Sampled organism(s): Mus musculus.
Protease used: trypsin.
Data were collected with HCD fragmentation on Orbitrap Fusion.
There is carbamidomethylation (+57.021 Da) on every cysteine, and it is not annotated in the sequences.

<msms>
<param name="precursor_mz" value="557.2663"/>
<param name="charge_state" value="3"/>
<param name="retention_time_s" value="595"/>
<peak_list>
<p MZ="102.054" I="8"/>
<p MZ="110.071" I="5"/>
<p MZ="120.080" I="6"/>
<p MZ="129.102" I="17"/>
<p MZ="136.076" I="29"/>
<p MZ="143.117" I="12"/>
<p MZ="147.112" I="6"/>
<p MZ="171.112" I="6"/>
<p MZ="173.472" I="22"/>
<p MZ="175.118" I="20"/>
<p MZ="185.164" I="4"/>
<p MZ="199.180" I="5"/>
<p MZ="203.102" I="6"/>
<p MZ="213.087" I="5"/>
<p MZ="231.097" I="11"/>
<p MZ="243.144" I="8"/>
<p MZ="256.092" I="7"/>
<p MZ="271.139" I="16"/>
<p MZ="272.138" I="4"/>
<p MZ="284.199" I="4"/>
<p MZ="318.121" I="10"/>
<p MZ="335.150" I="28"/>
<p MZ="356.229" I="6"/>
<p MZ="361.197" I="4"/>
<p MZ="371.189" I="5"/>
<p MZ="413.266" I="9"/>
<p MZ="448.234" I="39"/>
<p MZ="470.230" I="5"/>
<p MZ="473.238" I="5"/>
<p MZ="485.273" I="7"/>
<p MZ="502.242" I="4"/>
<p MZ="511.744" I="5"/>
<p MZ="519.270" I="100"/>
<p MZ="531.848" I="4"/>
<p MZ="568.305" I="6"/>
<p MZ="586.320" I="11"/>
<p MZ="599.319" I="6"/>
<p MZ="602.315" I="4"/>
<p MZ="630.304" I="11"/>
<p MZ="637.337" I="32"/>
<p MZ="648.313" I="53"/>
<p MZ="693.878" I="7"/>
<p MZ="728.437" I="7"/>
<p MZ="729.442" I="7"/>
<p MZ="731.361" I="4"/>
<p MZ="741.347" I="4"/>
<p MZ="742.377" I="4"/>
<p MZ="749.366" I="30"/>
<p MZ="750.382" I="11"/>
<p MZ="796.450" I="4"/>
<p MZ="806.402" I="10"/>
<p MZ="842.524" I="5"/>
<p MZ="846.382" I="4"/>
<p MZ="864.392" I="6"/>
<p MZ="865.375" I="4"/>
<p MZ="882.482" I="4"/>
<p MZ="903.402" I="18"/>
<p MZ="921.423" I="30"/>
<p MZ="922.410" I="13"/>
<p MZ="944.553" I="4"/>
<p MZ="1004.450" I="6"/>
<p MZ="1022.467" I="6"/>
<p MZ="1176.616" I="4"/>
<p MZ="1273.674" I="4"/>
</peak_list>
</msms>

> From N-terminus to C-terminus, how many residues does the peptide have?
13 residues long.

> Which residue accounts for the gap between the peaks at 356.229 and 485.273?
With a residue mass of 129.043, glutamate (E) matches the gap of 129.044.

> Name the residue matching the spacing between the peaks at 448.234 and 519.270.
The gap comes to 71.036. The residue that fits is alanine (A), residue mass 71.037.

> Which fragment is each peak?
  175.118 y1
  335.150 y2
  448.234 y3
  519.270 y4
  648.313 y5
  749.366 y6
  864.392 y7
  356.229 b2
  485.273 b3
  586.320 b4
  806.402 b6
  921.423 b7
  1022.467 b8
  511.744 b8²⁺
  318.121 y2-NH3
  502.242 y4-NH3
  630.304 y5-H2O
  846.382 y7-H2O
  903.402 y8-H2O
  568.305 b4-H2O
  203.102 internal ET-CO
  213.087 internal ET-H2O
  231.097 internal ET
  473.238 internal K[GG]ET
  102.054 imm(E)
  136.076 imm(Y)

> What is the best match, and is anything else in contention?
IK[GG]ETYGDTEAICR
Assignment confidence: 99%
Other candidates: none found

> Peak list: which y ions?
y1, y2, y3, y4, y5, y6 and y7.

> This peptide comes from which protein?
Plasma membrane calcium-transporting ATPase 2 (Atp2b2, Q9R0K7), residues 46 to 58.